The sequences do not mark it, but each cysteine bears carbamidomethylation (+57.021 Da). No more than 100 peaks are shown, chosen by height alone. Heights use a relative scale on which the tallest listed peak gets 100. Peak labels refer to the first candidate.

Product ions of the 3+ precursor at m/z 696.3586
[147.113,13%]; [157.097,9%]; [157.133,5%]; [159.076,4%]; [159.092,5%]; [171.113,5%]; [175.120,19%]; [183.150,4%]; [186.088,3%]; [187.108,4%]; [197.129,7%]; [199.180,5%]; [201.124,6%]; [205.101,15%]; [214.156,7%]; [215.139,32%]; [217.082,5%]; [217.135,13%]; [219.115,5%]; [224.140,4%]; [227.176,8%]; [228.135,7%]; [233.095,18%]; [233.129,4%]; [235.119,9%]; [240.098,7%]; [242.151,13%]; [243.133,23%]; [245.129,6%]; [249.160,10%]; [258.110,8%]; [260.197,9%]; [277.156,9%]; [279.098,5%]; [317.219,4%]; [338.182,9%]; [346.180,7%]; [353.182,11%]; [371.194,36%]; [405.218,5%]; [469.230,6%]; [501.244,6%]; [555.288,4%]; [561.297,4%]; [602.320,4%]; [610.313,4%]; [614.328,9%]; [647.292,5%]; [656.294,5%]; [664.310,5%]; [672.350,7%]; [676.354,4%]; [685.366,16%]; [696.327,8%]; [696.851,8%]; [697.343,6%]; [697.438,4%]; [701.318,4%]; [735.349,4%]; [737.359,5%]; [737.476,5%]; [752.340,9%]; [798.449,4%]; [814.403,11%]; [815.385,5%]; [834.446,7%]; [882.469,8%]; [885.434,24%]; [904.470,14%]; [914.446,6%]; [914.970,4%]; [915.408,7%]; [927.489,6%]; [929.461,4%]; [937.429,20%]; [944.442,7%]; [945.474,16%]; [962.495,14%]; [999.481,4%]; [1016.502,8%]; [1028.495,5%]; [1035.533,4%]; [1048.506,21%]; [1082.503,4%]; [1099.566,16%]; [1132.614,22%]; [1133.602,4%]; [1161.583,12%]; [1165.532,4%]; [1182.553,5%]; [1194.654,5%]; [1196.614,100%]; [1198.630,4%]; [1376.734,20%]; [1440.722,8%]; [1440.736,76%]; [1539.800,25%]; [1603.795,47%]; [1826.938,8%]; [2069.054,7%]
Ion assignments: 147.113 -> y1, 214.156 -> internal QL-CO, 215.139 -> a2, 217.135 -> internal PF-CO, 235.119 -> internal PH, 240.098 -> internal EQ-H2O, 242.151 -> internal QL, 243.133 -> b2, 245.129 -> internal PF, 249.160 -> internal LY-CO, 258.110 -> internal EQ, 260.197 -> y2, 277.156 -> internal LY, 353.182 -> b3-H2O, 371.194 -> b3, 672.350 -> y11++, 834.446 -> y7, 914.446 -> b15++, 945.474 -> y8-NH3, 962.495 -> y8, 1099.566 -> y9, 1132.614 -> y10-CH4SO, 1196.614 -> y10, 1376.734 -> y12-CH4SO, 1440.736 -> y12, 1539.800 -> y13-CH4SO, 1603.795 -> y13, 1826.938 -> y15-H2O
Putative IDs:
1. IEQLYPFPHQAM[+15.9949]QEVLK | 99%
Modified residues: oxidation on M12
Chemical formula: C96H147N23O27S
Theoretical neutral mass: 2086.0557 Da
Share of listed intensity explained: 53%
Cleavages seen: 11 of 16
Order not shown by the fragments: I1-E2, A11-V15

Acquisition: The specimen is from Enterobacter cloacae. Sample details: strain: ATCC 23355; material: cell lysate; extract: streptavidin enrichment of click-labelled proteins. Proteins were subjected to digestion with trypsin. Instrument: Q Exactive Plus. The peak lists were processed by MaxQuant, which moves fragments of known charge to their 1+ m/z.